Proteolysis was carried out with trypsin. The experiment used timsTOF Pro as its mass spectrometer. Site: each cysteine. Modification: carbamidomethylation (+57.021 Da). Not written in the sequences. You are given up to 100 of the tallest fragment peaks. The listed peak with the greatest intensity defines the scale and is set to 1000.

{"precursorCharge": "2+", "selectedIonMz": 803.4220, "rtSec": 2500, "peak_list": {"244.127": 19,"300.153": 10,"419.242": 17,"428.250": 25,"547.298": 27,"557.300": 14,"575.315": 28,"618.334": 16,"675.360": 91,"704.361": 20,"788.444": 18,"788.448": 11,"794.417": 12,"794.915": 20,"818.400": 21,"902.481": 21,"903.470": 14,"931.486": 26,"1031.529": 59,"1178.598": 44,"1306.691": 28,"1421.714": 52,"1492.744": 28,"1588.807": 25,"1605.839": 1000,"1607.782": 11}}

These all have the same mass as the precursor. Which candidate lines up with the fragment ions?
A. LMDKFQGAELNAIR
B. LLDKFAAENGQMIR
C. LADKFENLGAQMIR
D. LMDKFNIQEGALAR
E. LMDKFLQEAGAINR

The answer is C, LADKFENLGAQMIR. b and y ions that find a matching peak: 1 for A, 3 for B, 17 for C, 1 for D and 1 for E.

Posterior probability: 99%
Fragment matches: 300.15 = b3; 419.24 = y3; 428.25 = b4; 547.30 = y4; 557.30 = b5-H2O; 575.32 = b5; 618.33 = y5; 675.36 = y6; 704.36 = b6; 788.44 = y7; 794.42 = p-H2O++; 794.92 = p-NH3++; 818.40 = b7; 902.48 = y8; 931.49 = b8; 1031.53 = y9; 1178.60 = y10; 1306.69 = y11; 1421.71 = y12; 1492.74 = y13; 1605.84 = p